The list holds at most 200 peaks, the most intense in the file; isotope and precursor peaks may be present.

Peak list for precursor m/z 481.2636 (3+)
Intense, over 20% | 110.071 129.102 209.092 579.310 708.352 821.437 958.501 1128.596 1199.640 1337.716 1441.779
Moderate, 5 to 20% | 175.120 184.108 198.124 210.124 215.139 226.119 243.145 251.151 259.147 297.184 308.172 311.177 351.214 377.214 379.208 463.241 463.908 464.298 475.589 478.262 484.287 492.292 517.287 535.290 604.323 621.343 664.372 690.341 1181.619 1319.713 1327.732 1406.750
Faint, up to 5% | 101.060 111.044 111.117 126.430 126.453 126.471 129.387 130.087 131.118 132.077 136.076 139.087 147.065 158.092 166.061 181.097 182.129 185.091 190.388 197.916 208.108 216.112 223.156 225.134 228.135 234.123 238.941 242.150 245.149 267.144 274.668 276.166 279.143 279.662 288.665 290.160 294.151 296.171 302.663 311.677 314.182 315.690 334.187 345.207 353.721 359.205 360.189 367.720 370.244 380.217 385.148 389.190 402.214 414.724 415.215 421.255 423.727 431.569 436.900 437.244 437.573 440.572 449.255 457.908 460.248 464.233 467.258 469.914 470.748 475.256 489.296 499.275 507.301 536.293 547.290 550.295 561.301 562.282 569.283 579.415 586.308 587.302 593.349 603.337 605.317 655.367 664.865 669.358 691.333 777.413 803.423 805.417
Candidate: NKAGLHLETTTTR
Certainty: very high, 99%
Chemical formula: C60H104N20O21
Taxon: Sordaria macrospora
Observed mass: 1440.769 Da
Peak labels: y1 175.120, y2 276.166, y3 377.214, y4 478.262, y5 579.310, y5 2+ 290.160, y6 708.352, y7 821.437, y8 958.501, y10 1128.596, y11 1199.640, y12 1327.732, y12 2+ 664.372, b2 243.145, b3 314.182, b5 484.287, b6 621.343, b6 2+ 311.177, b7 2+ 367.720, y1-NH3 158.092, y3-H2O 359.205, y3-NH3 360.189, y4-H2O 460.248, y5-H2O 561.301, y5-NH3 562.282, y6-H2O 690.341, y6-NH3 691.333, y7-H2O 803.423, y7-H2O 2+ 402.214, y8-H2O 2+ 470.748, y11-H2O 1181.619, y12-H2O 2+ 655.367, b2-H2O 225.134, b2-NH3 226.119, b3-H2O 296.171, b5-NH3 467.258, b6-H2O 603.337, b6-NH3 604.323, b6-NH3 2+ 302.663, b8-NH3 2+ 423.727, a6 593.349, precursor-H2O 3+ 475.256, precursor-NH3 3+ 475.589, precursor 1441.779, int. LH-CO 223.156, int. AGL 242.150, int. LH 251.151, int. GLH 308.172, int. KAGL 370.244, int. AGLH 379.208, int. GLHL 421.255, immonium H 110.071, b6 2+ iso1 311.677

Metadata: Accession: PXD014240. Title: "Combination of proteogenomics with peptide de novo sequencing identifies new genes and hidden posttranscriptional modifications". Source organism: Sordaria macrospora. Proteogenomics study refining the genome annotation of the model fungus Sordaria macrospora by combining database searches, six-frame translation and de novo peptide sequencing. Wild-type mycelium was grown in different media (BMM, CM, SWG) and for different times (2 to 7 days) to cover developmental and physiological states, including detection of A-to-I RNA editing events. Sample conditions: strain: R19027 (wild type); genotype: wild type; genome: PRJNA391581; material: mycelium; time: 7 days; medium: BMM liquid medium; method: trypsin digestion, pH 8. The proteins underwent trypsin digestion.